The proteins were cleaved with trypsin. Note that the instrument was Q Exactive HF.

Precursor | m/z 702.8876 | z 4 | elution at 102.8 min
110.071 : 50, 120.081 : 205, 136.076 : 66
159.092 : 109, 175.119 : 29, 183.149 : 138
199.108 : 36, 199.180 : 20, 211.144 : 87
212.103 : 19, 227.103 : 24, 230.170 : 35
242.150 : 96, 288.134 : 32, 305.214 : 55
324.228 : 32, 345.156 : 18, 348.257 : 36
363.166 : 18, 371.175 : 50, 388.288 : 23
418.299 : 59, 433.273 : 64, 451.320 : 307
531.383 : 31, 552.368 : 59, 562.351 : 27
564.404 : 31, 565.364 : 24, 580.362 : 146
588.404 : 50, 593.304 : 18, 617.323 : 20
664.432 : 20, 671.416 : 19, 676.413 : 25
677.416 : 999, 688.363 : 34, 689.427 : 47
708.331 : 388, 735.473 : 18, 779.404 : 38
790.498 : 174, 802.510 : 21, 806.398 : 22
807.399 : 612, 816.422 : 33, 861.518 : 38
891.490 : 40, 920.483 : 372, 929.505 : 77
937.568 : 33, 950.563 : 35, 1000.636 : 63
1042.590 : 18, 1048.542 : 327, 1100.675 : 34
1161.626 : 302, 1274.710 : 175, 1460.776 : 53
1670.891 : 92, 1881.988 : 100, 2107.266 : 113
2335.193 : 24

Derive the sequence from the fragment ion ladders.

The neutral mass of the precursor (m/z 702.8876, 4+) is 2807.521 Da.

The y series is read from the C-terminus and starts from water plus a proton (19.018):
y1 451.320: +432.302 = K(+304.21)
y2 580.362: +129.042 = E
y3 677.416: +97.054 = P
y4 790.498: +113.082 = L/I
y6 1000.636: +210.138 = tentatively L/I + P, order unknown
The last y ion falls 1807.89 short of MH+, which corresponds to a gap of unknown composition

The b-ion series, read from the N-terminus, with a start of 1.007 (one proton):
b1 433.273: +432.266 = Q with the terminal +304.21
b2 593.304: +160.031 = C(+57.02)
b3 708.331: +115.027 = D
b4 807.399: +99.068 = V
b5 920.483: +113.084 = L/I
b6 1048.542: +128.059 = Q
b7 1161.626: +113.084 = L/I
b8 1274.710: +113.084 = L/I
b9 1460.776: +186.066 = W

Across the two ladders, b 1460.776 to the complement of y 1000.636: 348.12 = a gap of unknown composition

From these steps alone: (tmtpro)-QC(cam)DVLQLLW[348.12 Da][210.138 Da]LPEK(tmtpro). Mass does not tell L from I, so L stands for either.

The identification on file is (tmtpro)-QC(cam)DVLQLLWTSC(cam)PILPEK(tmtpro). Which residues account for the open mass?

348.12: TSC(cam), 348.110 by calculation
210.138: PI, 210.137 by calculation
Peptide mass: 2807.521 Da (calculated).

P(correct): 99%
Peak identities:
m/z 159.092: Imm-W
m/z 183.149: PI-CO internal
m/z 199.108: PE-CO internal
m/z 211.144: PI internal
m/z 227.103: PE internal
m/z 242.150: LQ internal
m/z 288.134: WT internal
m/z 305.214: cleaved tag
m/z 324.228: PIL internal
m/z 371.175: C(cam)PI internal
m/z 433.273: b1
m/z 451.320: y1
m/z 562.351: y2-H2O
m/z 580.362: y2
m/z 593.304: b2
m/z 677.416: y3
m/z 708.331: b3
m/z 779.404: a4
m/z 790.498: y4
m/z 807.399: b4
m/z 920.483: b5
m/z 1000.636: y6
m/z 1042.590: y15-NH3++
m/z 1048.542: b6
m/z 1161.626: b7
m/z 1274.710: b8
m/z 1460.776: b9